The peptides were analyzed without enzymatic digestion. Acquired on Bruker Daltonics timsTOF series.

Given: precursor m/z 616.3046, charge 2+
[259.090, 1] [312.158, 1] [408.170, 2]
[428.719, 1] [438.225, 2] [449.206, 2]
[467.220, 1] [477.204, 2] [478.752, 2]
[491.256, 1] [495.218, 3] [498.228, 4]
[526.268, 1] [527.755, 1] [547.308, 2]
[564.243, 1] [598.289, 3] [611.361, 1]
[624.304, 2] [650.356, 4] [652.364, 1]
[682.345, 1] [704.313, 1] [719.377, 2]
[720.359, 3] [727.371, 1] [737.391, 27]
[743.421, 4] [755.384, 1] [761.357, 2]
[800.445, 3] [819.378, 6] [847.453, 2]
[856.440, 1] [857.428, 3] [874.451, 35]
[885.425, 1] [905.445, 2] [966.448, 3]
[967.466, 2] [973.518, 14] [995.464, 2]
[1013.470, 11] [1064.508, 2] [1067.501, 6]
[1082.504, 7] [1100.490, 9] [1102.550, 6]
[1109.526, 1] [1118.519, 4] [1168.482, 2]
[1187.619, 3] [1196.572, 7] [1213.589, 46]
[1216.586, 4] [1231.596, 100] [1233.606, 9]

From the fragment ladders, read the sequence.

Precursor at m/z 616.3046 and 2+, hence neutral mass 1230.595 Da.

We read the y series from the C-terminus, starting from water plus a proton (19.018):
y? 650.356: +631.338 = unidentified residues
y? 737.391: +87.035 = S
y? 874.451: +137.060 = H
y? 973.518: +99.067 = V
y? 1102.550: +129.032 = E
Gap from the last y ion to MH+: 129.05 = E

Here is the b series, read from the N-terminus and starting from a proton (1.007):
b2 259.090: +258.083 = maybe E + E
b4 495.218: +236.128 = a gap, perhaps H + V
b? 885.425: +390.207 = unidentified residues
b? 1013.470: +128.045 = Q
b? 1100.490: +87.020 = S
Difference between MH+ less water and the last b ion: 113.10 = L/I

b 885.425 plus y 650.356 differs from the neutral mass plus two protons by 303.17 = a gap, perhaps F + R

Result: EEVHS<303.17>QSL, incomplete where a mass is shown. Mass does not tell L from I, so L stands for either.

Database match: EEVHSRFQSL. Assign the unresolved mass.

Gap 303.17 -> RF (303.170)
Calculated mass 1230.599 Da; observed 1230.595 Da.

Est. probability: 99%
Fragment ions: p (1231.596), y7 (874.451), y6 (737.391), y8 (973.518), b8 (1013.470), b9 (1100.490), b9-H2O (1082.504), y9 (1102.550), y5 (650.356), b8-H2O++ (498.228), b4 (495.218), y7-NH3 (857.428), y8-NH3++ (478.752), b8-H2O (995.464), y6-H2O (719.377), b4-H2O (477.204), a4 (467.220), y7-H2O (856.440), b7 (885.425), b5-H2O (564.243), y7-H2O++ (428.719), b2 (259.090)